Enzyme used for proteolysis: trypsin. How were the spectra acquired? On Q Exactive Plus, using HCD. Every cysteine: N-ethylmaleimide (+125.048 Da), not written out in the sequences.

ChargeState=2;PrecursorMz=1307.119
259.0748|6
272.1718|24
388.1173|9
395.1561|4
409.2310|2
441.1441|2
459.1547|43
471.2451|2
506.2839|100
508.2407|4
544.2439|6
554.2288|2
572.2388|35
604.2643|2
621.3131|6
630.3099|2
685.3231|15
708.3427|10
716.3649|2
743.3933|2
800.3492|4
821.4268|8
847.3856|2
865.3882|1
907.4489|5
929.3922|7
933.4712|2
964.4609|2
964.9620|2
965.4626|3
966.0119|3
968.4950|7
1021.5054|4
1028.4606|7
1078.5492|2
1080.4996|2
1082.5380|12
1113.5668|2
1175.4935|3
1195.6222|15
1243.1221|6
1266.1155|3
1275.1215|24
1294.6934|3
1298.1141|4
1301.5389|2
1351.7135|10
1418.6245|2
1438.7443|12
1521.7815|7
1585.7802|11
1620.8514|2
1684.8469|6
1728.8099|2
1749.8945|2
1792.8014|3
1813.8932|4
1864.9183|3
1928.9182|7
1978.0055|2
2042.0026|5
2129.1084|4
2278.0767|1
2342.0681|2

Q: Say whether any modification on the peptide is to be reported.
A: Yes, specifically cyclisation to pyroglutamate on the N-terminus, oxidation on M2 and oxidation on M10.

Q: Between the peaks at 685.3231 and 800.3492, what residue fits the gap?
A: Subtraction gives 115.0261, which matches the residue mass of aspartate (D) (115.0269).

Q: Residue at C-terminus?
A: It is arginine (R).

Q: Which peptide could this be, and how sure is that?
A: (-17.03)-QM(+15.99)EAILDEVM(+15.99)SGVLNFLSDPHPR
Match confidence: confident
Competing matches: none

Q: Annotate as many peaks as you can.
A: 272.1718 -> y2; 409.2310 -> y3; 506.2839 -> y4; 621.3131 -> y5; 708.3427 -> y6; 821.4268 -> y7; 968.4950 -> y8; 1082.5380 -> y9; 1195.6222 -> y10; 1294.6934 -> y11; 1351.7135 -> y12; 1438.7443 -> y13; 1585.7802 -> y14; 1684.8469 -> y15; 1813.8932 -> y16; 907.4489 -> y16(2+); 1928.9182 -> y17; 964.9620 -> y17(2+); 2042.0026 -> y18; 1021.5054 -> y18(2+); 1113.5668 -> y20(2+); 259.0748 -> b2; 388.1173 -> b3; 459.1547 -> b4; 572.2388 -> b5; 685.3231 -> b6; 800.3492 -> b7; 929.3922 -> b8; 1028.4606 -> b9; 1175.4935 -> b10; 1418.6245 -> b13; 1792.8014 -> b16; 2342.0681 -> b21; 1521.7815 -> y14-CH4SO; 1620.8514 -> y15-CH4SO; 1749.8945 -> y16-CH4SO; 1864.9183 -> y17-CH4SO; 1978.0055 -> y18-CH4SO; 395.1561 -> b4-CH4SO; 441.1441 -> b4-H2O; 508.2407 -> b5-CH4SO; 554.2288 -> b5-H2O; 865.3882 -> b8-CH4SO; 964.4609 -> b9-CH4SO; 1301.5389 -> b12-H2O; 1728.8099 -> b16-CH4SO; 2278.0767 -> b21-CH4SO; 544.2439 -> a5; 1275.1215 -> prec-CH4SO(2+); 1298.1141 -> prec-H2O(2+); 471.2451 -> internal ILDE; 965.4626 -> y17(2+) M+1

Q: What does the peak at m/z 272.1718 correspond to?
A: The peak at m/z 272.1718 comes from y2, that is, the last 2 residues (PR), charge 1+.

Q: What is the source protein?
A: FI07923p (Karybeta3, Q9VN44), residues 393 to 415.

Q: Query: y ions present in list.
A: y2, y3, y4, y5, y6, y7, y8, y9, y10, y11, y12, y13, y14, y15, y16, y17, y18 and y20.